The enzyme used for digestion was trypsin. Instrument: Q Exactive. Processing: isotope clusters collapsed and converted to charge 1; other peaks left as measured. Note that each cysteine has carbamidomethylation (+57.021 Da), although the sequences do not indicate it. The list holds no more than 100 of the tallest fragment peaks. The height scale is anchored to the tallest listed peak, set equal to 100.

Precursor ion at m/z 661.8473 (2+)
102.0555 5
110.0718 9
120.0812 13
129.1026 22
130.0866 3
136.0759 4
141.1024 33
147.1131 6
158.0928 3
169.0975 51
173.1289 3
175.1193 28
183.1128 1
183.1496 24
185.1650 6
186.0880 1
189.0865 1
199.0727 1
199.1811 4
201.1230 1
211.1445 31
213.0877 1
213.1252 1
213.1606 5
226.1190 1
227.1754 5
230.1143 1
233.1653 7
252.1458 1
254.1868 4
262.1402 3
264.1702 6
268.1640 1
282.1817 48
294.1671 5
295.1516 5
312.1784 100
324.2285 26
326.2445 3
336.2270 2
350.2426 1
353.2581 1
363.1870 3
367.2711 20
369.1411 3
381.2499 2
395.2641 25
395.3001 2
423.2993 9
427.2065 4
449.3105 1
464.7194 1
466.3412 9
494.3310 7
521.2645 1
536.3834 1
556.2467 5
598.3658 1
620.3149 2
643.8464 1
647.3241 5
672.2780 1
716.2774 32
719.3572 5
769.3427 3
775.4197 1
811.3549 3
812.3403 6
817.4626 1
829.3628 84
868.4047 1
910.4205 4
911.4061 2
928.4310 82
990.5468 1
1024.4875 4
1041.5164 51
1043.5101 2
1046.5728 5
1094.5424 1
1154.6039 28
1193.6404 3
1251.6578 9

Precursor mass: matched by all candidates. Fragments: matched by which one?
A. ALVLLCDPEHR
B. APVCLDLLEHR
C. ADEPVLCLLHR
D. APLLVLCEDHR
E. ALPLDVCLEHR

It's D: APLLVLCEDHR.

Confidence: high
Fragment ions: 102.0555: immonium E, 110.0718: immonium H, 141.1024: a2, 158.0928: y1-NH3, 169.0975: b2, 175.1193: y1, 183.1496: int. PL-CO, 185.1650: int. LV-CO, 199.1811: int. LL-CO, 211.1445: int. PL, 213.1606: int. LV, 227.1754: int. LL, 254.1868: a3, 264.1702: b3-H2O, 282.1817: b3, 294.1671: y2-H2O, 295.1516: y2-NH3, 312.1784: y2, 324.2285: int. PLL, 326.2445: int. LLV, 367.2711: a4, 395.2641: b4, 423.2993: int. PLLV, 427.2065: y3, 464.7194: y7 2+, 466.3412: a5, 494.3310: b5, 521.2645: y8 2+, 536.3834: int. PLLVL, 556.2467: y4, 716.2774: y5, 811.3549: y6-H2O, 812.3403: y6-NH3, 829.3628: y6, 910.4205: y7-H2O, 911.4061: y7-NH3, 928.4310: y7, 1024.4875: y8-NH3, 1041.5164: y8, 1154.6039: y9, 1251.6578: y10